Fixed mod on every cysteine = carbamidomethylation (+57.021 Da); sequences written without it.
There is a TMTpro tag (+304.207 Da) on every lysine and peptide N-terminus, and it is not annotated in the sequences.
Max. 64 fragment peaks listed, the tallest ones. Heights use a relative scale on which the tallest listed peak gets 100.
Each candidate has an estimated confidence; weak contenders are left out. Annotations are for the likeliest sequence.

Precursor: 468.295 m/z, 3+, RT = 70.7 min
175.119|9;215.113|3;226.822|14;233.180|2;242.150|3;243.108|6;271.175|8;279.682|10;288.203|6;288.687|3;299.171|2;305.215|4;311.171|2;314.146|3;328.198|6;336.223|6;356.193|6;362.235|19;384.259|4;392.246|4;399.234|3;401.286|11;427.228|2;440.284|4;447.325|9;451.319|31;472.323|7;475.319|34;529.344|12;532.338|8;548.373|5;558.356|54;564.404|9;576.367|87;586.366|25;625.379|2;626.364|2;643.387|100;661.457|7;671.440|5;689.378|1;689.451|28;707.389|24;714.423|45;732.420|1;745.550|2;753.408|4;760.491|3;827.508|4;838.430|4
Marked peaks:
y1: 175.119
y2: 288.203
y3: 401.286
y4: 472.323
y5: 529.344
y6: 586.366
y7: 643.387
y8: 714.423
y9: 827.508
b1: 362.235
b2: 475.319
b3: 576.367
b4: 689.451
b5: 760.491
y2-NH3: 271.175
y3-NH3: 384.259
y7-NH3: 626.364
b3-H2O: 558.356
b4-H2O: 671.440
a2: 447.325
a3: 548.373
a4: 661.457
internal LAG: 242.150
internal AGGG: 243.108
internal LAGG: 299.171
cleaved tag: 305.215
Rank 1: GITLAGGGALIR - 99%
Chemical formula: C56[13C]7H112N16[15N]2O17
Bond coverage: 11 of 11
Source protein: Cell shape-determining protein MreB (mreB, Q6MMA0)
Protein positions: 291-302
Taxon: Bdellovibrio bacteriovorus
Observed mass: 1401.863 Da
Residues whose order the peaks leave open: none

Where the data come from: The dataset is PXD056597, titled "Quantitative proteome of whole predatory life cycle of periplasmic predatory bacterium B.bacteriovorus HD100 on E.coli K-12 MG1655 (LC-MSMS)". Taxonomy: Bdellovibrio bacteriovorus HD100. Digestion was done with trypsin. Recorded on Orbitrap Fusion Lumos.